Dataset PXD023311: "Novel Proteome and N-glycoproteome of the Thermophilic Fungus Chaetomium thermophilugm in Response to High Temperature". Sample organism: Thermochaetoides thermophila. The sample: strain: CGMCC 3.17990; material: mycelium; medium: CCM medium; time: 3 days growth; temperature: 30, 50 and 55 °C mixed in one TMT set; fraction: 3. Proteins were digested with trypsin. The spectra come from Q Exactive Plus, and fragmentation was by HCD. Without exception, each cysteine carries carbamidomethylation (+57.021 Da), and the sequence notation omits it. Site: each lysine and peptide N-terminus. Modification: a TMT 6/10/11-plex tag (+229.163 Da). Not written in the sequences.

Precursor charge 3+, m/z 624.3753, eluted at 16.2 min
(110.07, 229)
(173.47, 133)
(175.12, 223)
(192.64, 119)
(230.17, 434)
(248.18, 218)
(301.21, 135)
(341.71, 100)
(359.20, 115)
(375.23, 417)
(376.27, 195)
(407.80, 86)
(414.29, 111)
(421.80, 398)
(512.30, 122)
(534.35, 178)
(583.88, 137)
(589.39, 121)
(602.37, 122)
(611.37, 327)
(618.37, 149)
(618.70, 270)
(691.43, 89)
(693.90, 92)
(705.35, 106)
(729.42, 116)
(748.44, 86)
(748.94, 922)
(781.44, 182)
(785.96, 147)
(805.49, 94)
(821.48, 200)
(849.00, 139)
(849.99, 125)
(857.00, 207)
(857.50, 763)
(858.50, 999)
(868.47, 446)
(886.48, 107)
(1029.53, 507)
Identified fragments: b10^2 (748.94); y9 (1029.53); cleaved tag (230.17); y3 (375.23); b4^2 (421.80); parent-17^3 (618.70); y1 (175.12); b6^2 (534.35); parent-18^3 (618.37); y12^2 (785.96); b12^2 (849.00); b7^2 (583.88); b1 (301.21); y11^2 (729.42); b2 (414.29); y6 (705.35); b11^2 (805.49); y10^2 (693.90); b9^2 (691.43)
Possible peptides: {"ALAKPQVTNDLSR": "99%"}
Modified residues: only the fixed ones; Chemical formula: C76[13C]8H145N21[15N]2O24; Calculated mass: 1870.1042 Da; Precursor mass error: -0.1 ppm; Bonds covered: 10 of 12; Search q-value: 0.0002; Species: Chaetomium thermophilum; Neutral mass: 1870.104 Da; Order not shown by the fragments: P5-Q6, T8-N9